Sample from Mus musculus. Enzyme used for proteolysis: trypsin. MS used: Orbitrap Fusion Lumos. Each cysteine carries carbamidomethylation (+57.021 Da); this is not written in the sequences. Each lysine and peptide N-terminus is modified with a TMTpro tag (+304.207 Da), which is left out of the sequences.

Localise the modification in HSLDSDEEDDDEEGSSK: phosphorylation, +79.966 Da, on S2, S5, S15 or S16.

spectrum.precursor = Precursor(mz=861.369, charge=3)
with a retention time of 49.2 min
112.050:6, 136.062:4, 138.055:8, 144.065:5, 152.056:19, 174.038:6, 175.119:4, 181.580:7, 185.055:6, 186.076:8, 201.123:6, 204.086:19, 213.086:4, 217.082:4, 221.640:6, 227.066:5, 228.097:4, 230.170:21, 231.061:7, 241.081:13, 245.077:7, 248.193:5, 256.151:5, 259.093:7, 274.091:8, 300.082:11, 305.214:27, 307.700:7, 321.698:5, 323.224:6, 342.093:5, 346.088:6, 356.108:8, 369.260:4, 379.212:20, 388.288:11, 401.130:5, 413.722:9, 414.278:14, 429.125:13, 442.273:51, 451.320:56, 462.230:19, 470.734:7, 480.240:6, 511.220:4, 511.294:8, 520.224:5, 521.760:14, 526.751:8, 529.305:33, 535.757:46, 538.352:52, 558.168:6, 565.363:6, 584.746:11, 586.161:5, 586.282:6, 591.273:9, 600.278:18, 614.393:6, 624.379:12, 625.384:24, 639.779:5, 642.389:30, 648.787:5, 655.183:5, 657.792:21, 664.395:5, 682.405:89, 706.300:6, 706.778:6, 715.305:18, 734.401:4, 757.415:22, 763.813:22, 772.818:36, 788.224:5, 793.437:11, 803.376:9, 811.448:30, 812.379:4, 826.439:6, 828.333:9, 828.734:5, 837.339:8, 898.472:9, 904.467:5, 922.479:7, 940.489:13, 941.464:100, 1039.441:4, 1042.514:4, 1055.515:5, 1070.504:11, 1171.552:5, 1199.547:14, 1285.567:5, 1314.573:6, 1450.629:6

The assignment to S5 agrees with b2 at 529.305, b3 at 642.389 and b4 at 757.415, while the assignment to S2 does not. Checked against y3 at 625.384, y4 at 682.405 and y5 at 811.448: S5 fits, no fit for S15. The evidence from y2 at 538.352, y4 at 682.405 and y5 at 811.448 fits S5 and not S16. Site = S5; peptide = HSLDS[Phospho]DEEDDDEEGSSK.

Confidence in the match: 99%
Ions assigned:
201.123 internal SL
217.082 internal DE-CO
221.640 b1 2+
227.066 internal DE-H2O
231.061 internal DD
241.081 internal EE-H2O
245.077 internal DE
256.151 b2-H2O 2+
259.093 internal EE
305.214 cleaved tag
321.698 b3 2+
346.088 internal DDD
379.212 b4 2+
413.722 b5-H3PO4 2+
414.278 a1
442.273 b1
451.320 y1
462.230 y6-NH3 2+
511.220 b6-H2O 2+
511.294 b2-H2O
520.224 b6 2+
529.305 b2
535.757 b7-H3PO4 2+
538.352 y2
584.746 b7 2+
600.278 b8-H3PO4 2+
614.393 a3
624.379 b3-H2O
625.384 y3
642.389 b3
657.792 b9-H3PO4 2+
664.395 y4-H2O
682.405 y4
706.778 b9 2+
715.305 b10-H3PO4 2+
757.415 b4
763.813 y11-NH3 2+
772.818 b11-H3PO4 2+
793.437 y5-H2O
811.448 y5
826.439 b5-H3PO4
837.339 b12-H3PO4 2+
922.479 y6-H2O
940.489 y6
941.464 b6-H3PO4
1039.441 b6
1055.515 y7
1070.504 b7-H3PO4
1199.547 b8-H3PO4
1285.567 y9
1314.573 b9-H3PO4